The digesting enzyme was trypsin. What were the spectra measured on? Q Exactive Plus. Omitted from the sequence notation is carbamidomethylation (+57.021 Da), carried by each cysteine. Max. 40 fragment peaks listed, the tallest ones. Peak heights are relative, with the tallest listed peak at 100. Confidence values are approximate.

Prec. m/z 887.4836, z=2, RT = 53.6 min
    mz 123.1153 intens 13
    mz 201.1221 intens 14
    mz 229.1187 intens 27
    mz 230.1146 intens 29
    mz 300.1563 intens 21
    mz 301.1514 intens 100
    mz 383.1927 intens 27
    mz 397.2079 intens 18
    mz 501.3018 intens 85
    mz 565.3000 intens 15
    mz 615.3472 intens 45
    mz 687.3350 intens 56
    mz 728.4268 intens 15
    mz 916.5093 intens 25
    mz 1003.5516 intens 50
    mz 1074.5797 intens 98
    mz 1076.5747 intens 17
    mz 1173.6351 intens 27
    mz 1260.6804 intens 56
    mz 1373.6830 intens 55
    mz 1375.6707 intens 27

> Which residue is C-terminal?
Lysine (K).

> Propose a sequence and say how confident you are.
VEATLSVASSTINPSAVK
Est. probability: 99%

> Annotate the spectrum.
ion	m/z
y11	1074.5797
y5	501.3018
y13	1260.6804
y10	1003.5516
y6	615.3472
b4-H2O	383.1927
y12	1173.6351
b2	229.1187
y9	916.5093
b3	300.1563
y7	728.4268
a2	201.1221

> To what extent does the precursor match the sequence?
Computed m/z 887.4833, giving +0.4 ppm error.

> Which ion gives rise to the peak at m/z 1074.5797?
m/z 1074.5797 is labelled y11, which refers to the last 11 residues (ASSTINPSAVK), charge 1+.